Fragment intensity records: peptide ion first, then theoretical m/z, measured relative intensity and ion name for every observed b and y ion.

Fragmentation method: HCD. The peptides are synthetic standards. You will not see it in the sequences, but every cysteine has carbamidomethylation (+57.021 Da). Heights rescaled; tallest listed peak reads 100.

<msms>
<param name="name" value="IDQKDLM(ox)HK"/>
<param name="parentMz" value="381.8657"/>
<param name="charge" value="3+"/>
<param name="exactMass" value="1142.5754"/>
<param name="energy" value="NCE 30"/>
<productMz>147.1128 229.1183 272.6492 284.1717 394.2102 431.2071 458.2395 515.7529 544.2912 600.2988 659.3181 787.4131</productMz>
<h>60 13 8 51 38 25 18 100 30 6 87 60</h>
<annotation>"y1" "b2" "y4^2" "y2" "y6^2" "y3" "y7^2" "y8^2" "y4" "b5" "y5" "y6"</annotation>
</msms>

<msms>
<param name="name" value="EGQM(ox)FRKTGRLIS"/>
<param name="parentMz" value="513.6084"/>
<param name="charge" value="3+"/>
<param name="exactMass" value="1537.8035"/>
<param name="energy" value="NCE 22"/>
<productMz>106.0499 187.0713 315.1299 323.6978 387.7452 447.2185 462.1653 465.7958 497.7424 539.3300 545.3406 612.8477 646.3882 676.8770 705.3878 717.3878 774.4832</productMz>
<h>36 18 18 18 9 36 9 45 18 100 36 91 45 64 55 18 9</h>
<annotation>"y1" "b2" "b3" "y6^2" "y7^2" "b7^2" "b4" "y8^2" "b8^2" "y9^2" "y5" "y10^2" "y6" "y11^2" "y12^2" "b12^2" "y7"</annotation>
</msms>

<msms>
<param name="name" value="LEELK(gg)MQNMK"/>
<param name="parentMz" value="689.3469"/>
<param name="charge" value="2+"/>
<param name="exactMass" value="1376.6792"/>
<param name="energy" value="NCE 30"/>
<productMz>147.1128 243.1339 278.1533 372.1765 392.1962 447.2202 485.2606 503.7623 520.2548 550.7739 568.2836 616.2941 632.8049 651.2953 727.3985 858.4390 893.4332 1006.5172 1100.5405 1135.5598 1264.6024</productMz>
<h>17 100 15 66 34 10 14 19 29 6 11 5 24 94 10 6 84 52 5 71 11</h>
<annotation>"y1" "b2" "y2" "b3" "y3" "y6^2" "b4" "y7^2" "y4" "b8^2" "y8^2" "b9^2" "y9^2" "y5" "b5" "b6" "y6" "y7" "b8" "y8" "y9"</annotation>
</msms>

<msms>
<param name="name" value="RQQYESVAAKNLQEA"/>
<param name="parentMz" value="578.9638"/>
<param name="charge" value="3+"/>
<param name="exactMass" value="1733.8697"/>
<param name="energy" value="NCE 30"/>
<productMz>219.0975 285.1670 353.1694 396.6854 413.2256 446.2196 481.7382 576.2889 638.3256 694.8677 702.3781 705.3315 758.8970 773.4152 792.3635 823.4183 844.4523 891.4319 962.4690 1033.5061</productMz>
<h>21 8 16 31 42 9 8 30 25 29 25 57 31 47 100 12 71 65 22 34</h>
<annotation>"y2" "b2" "b5^2" "b6^2" "b3" "b7^2" "b8^2" "b4" "b11^2" "b12^2" "y6" "b5" "b13^2" "y7" "b6" "b14^2" "y8" "b7" "b8" "b9"</annotation>
</msms>

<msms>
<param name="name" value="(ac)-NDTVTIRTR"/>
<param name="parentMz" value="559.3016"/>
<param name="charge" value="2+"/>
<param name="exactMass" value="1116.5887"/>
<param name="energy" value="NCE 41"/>
<productMz>175.1190 272.0877 273.1795 276.1666 323.7034 373.1354 373.2376 423.7614 432.2677 472.2038 481.2749 545.3518 646.3995 745.4679 842.4366 846.5156 943.4843</productMz>
<h>77 56 5 21 12 25 14 100 6 3 10 10 27 14 3 3 3</h>
<annotation>"y1" "b2" "y4^2" "y2" "y5^2" "b3" "y6^2" "y7^2" "y3" "b4" "y8^2" "y4" "y5" "y6" "b7" "y7" "b8"</annotation>
</msms>

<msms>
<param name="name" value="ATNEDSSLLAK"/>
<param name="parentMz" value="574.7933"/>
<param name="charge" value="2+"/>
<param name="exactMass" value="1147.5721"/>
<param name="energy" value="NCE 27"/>
<productMz>147.1128 173.0921 218.1499 287.1350 331.2340 416.1776 431.7295 444.3181 488.7509 531.3501 539.2748 618.3821 733.4091 818.3527 862.4517 931.4367 976.4946 1002.4738 1077.5422</productMz>
<h>13 40 29 6 18 8 1 7 27 12 21 39 83 2 56 2 100 1 3</h>
<annotation>"y1" "b2" "y2" "b3" "y3" "b4" "y8^2" "y4" "y9^2" "y5" "y10^2" "y6" "y7" "b8" "y8" "b9" "y9" "b10" "y10"</annotation>
</msms>

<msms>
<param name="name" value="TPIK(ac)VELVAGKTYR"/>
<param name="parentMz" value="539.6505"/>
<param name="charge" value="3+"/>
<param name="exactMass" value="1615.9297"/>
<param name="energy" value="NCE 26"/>
<productMz>199.1077 284.1661 312.1918 312.6768 348.1954 355.7078 397.7296 412.2498 439.2299 454.2716 482.2973 518.7929 567.3250 568.3271 581.3657 624.3464 653.3799 695.3835 709.9219 710.4083 758.4483 794.4519 823.4924 907.5359 922.5608 1036.5786 1135.6470</productMz>
<h>19 3 8 17 33 3 11 8 14 11 17 14 6 53 8 47 100 61 83 50 39 19 39 3 11 8 3</h>
<annotation>"b2" "y4^2" "b3" "y5^2" "y6^2" "b6^2" "y7^2" "b7^2" "y3" "y8^2" "b4" "y9^2" "y4" "y10^2" "b5" "y5" "y11^2" "y6" "y12^2" "b6" "y13^2" "y7" "b7" "y8" "b8" "y9" "y10"</annotation>
</msms>